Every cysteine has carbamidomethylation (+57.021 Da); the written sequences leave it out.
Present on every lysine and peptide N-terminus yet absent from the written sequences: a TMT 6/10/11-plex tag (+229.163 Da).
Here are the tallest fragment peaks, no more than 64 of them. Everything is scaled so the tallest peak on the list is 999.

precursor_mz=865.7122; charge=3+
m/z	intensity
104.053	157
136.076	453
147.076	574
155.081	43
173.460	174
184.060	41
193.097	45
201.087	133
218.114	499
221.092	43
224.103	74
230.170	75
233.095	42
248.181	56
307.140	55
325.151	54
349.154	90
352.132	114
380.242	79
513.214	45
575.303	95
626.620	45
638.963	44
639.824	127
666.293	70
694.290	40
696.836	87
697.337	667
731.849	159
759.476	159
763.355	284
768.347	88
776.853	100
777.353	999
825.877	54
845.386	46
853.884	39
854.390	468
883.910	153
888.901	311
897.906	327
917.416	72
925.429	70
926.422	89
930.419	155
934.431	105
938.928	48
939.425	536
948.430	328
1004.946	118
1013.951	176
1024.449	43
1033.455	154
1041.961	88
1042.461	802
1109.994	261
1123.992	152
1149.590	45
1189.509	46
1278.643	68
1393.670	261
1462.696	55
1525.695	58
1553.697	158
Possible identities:
1. GKDTCEEDCPGSTMGYMAQ (0.99)
Mass error: -0.6 ppm
Backbone bonds with an ion: 14 of 18
From protein: A-kinase anchor protein 4 (AKAP4, Q5JQC9)
Position in protein: 562-580
Fragment assignments: [(104.053, "immonium M"), (136.076, "immonium Y"), (147.076, "y1"), (155.081, "PG internal"), (193.097, "GY-28 internal"), (201.087, "y2-17"), (218.114, "y2"), (221.092, "GY internal"), (230.170, "intact tag"), (233.095, "TM internal"), (349.154, "y3"), (352.132, "MGY internal"), (380.242, "b3^2"), (575.303, "b6^2"), (639.824, "b7^2"), (697.337, "b8^2"), (759.476, "b3"), (768.347, "b9-18^2"), (777.353, "b9^2"), (825.877, "b10^2"), (845.386, "b11-18^2"), (854.390, "b11^2"), (888.901, "b12-18^2"), (897.906, "b12^2"), (939.425, "b13-18^2"), (948.430, "b13^2"), (1004.946, "b14-18^2"), (1013.951, "b14^2"), (1033.455, "b15-18^2"), (1042.461, "b15^2"), (1123.992, "b16^2"), (1149.590, "b6"), (1189.509, "b17^2"), (1278.643, "b7"), (1393.670, "b8"), (1525.695, "a9"), (1553.697, "b9")]

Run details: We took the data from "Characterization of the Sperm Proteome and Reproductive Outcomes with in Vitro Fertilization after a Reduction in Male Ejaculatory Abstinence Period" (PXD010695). Sampled organism(s): Homo sapiens. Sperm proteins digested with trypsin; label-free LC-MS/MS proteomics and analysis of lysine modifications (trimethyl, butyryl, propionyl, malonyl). The peptides come from proteins digested with trypsin. Acquisition details: instrument Orbitrap Fusion, fragmentation HCD.